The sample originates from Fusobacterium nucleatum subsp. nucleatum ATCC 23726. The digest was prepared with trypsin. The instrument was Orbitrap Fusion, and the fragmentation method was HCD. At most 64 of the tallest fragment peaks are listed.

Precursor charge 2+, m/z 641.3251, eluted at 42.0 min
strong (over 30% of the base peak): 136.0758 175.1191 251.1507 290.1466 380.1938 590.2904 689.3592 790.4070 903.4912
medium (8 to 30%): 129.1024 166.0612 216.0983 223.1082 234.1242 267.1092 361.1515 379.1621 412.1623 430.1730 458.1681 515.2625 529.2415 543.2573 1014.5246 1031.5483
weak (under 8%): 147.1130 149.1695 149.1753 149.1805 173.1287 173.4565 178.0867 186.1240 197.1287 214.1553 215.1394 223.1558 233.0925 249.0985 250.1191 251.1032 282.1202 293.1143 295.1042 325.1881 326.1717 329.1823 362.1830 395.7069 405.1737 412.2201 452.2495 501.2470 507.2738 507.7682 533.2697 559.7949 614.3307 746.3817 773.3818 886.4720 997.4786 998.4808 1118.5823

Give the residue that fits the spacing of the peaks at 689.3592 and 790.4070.
The gap comes to 101.0478. The residue that fits is threonine (T), residue mass 101.0477.

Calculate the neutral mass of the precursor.
1280.636 Da, which is the difference m/z − 1.00728 multiplied by 2.

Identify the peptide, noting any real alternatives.
YSQITVGKDDR
How sure: 99%
Competing matches: none in contention

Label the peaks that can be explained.
y1 = 175.12 | y2 = 290.15 | y3 = 405.17 | y4 = 533.27 | y5 = 590.29 | y6 = 689.36 | y7 = 790.41 | y7++ = 395.71 | y8 = 903.49 | y8++ = 452.25 | y9 = 1031.55 | y10 = 1118.58 | y10++ = 559.79 | b2 = 251.10 | b3 = 379.16 | y4-H2O = 515.26 | y7-NH3 = 773.38 | y8-NH3 = 886.47 | y9-NH3 = 1014.52 | y9-H2O++ = 507.27 | y9-NH3++ = 507.77 | b2-H2O = 233.09 | b3-H2O = 361.15 | a2 = 223.11 | internal GK = 186.12 | internal IT-H2O = 197.13 | internal IT = 215.14 | internal SQ = 216.10 | internal SQI = 329.18 | immonium Y = 136.08